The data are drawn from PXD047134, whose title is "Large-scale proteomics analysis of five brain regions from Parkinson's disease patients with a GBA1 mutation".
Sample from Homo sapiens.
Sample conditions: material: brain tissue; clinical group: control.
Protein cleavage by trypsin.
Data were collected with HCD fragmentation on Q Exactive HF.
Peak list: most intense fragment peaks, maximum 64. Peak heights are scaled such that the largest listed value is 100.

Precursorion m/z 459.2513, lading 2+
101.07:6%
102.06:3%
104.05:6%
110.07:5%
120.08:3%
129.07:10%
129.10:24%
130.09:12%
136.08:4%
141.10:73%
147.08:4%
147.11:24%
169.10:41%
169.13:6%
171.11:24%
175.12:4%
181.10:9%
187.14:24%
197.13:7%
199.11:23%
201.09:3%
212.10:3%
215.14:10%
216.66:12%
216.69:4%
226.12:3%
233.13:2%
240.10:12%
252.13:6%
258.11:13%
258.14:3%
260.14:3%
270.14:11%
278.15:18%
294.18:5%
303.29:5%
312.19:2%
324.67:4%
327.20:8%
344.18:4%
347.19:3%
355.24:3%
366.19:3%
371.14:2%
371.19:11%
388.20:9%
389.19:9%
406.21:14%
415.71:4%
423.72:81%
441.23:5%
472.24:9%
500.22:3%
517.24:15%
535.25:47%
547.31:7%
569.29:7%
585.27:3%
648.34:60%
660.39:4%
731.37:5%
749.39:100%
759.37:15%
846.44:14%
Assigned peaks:
101.07  immonium Q
102.06  a1
129.10  y1-H2O
130.09  y1-NH3
147.11  y1
240.10  b2-H2O
258.11  b2
347.19  y3
371.19  b3
547.31  y5
660.39  y6
Candidate sequences:
- EQISLAEK (very likely, 85%)
Modified residues: none | Molecular formula: C39H68N10O15 | Monoisotopic mass: 916.4866 Da | Matched intensity: 14% | Backbone bonds with an ion: 4 of 7 | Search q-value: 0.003 | Organism: Homo sapiens | Observed mass: 916.488 Da | Order taken from the database: E1-Q2, S4-L5, A6-E7
Probable co-eluting peptide: APTIEQMK, 2+, precursor 459.24. Ions: b2 169.10, b3 270.14, y2 278.15, y3 406.21, y4 535.25, y5 648.34, y6 749.39, y7 846.44